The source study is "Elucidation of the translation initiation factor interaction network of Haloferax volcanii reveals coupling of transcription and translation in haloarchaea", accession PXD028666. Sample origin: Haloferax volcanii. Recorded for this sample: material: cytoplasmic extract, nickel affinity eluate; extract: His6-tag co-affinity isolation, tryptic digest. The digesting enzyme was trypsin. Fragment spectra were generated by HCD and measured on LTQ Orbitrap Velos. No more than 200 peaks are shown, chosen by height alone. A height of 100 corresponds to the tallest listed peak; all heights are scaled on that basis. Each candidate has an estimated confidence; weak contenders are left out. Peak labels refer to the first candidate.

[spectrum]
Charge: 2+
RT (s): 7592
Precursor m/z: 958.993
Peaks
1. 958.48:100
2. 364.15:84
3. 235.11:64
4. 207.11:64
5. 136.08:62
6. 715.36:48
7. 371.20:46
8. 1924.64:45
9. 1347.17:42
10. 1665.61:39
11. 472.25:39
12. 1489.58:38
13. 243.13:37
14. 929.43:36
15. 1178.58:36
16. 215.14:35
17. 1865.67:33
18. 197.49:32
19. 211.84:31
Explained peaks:
371.20 → y3
472.25 → y4
715.36 → y6
235.11 → b2
364.15 → b3
207.11 → a2
215.14 → internal EL-CO
243.13 → internal EL
136.08 → imm Y
Possible sequences:
  YAELLADLAELGWTHSK (prob. 0.90)
Mods: none; Theoretical neutral mass: 1915.9680 Da; Backbone bonds with an ion: 5 of 16; Neutral mass: 1915.971 Da